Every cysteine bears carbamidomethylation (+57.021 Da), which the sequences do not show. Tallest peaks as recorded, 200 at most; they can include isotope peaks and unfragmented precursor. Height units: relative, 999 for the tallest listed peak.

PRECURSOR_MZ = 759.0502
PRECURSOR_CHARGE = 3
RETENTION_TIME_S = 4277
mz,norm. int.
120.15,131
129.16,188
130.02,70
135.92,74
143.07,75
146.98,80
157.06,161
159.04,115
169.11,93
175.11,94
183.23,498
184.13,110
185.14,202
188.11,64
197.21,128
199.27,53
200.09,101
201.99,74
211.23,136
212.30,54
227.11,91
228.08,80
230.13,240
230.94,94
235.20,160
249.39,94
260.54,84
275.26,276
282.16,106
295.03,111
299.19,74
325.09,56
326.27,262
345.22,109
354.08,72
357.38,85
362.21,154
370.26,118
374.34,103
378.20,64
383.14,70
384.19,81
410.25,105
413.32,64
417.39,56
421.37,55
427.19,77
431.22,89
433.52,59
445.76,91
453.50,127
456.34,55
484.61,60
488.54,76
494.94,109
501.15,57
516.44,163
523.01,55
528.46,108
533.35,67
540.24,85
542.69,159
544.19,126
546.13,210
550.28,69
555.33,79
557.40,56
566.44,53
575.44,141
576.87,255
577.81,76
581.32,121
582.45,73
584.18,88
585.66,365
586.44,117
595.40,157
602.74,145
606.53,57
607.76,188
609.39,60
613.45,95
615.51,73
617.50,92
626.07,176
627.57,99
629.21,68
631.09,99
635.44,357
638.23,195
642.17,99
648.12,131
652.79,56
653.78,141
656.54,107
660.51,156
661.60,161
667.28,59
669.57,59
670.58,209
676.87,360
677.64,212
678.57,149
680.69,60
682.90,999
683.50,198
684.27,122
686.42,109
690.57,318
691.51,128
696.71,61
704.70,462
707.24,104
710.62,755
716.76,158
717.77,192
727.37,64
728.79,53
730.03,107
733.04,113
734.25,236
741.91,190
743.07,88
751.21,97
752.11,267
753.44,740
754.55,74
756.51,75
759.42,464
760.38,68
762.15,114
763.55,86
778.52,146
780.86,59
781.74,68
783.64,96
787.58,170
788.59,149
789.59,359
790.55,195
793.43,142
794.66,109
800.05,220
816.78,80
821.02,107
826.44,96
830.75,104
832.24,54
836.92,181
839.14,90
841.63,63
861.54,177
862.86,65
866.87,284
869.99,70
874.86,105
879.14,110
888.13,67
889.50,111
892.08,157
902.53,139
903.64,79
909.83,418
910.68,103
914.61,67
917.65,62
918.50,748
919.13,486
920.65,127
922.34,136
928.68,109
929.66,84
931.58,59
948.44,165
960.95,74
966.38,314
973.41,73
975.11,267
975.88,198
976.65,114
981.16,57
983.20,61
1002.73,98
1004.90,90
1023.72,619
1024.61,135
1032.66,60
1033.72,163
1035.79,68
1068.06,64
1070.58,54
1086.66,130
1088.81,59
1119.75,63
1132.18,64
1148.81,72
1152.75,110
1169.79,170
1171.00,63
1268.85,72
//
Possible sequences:
1. GATPIDFAYAVHTDVGNTAVGAK, 99%
Modified residues: none
Intensity explained: 21%
Bond coverage: 15 of 22
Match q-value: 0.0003
Labelled peaks:
- 120.15: F immonium
- 129.16: b2 or y1-H2O
- 146.98: y1
- 230.13: b3
- 275.26: y3
- 374.34: y4
- 546.13: y6
- 555.33: b6
- 585.66: y12++
- 660.51: y7
- 670.58: y14++
- 682.90: y20+++
- 752.11: y15++
- 753.44: prec-H2O+++
- 787.58: y16++
- 918.50: y18++
- 931.58: y10
- 975.11: y19++
- 1023.72: y20++
- 1032.66: y11

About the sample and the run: The sample was obtained from Methylorubrum extorquens PA1. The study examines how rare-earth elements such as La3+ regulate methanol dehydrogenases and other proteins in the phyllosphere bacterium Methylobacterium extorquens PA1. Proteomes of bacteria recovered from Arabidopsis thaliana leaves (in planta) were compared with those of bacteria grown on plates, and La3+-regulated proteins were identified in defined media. The sample: strain: PA1; material: bacterial cells. The proteins were cleaved with trypsin. Instrument: Orbitrap Fusion (fragmentation by HCD). Fragment tolerance: 0.5 m/z.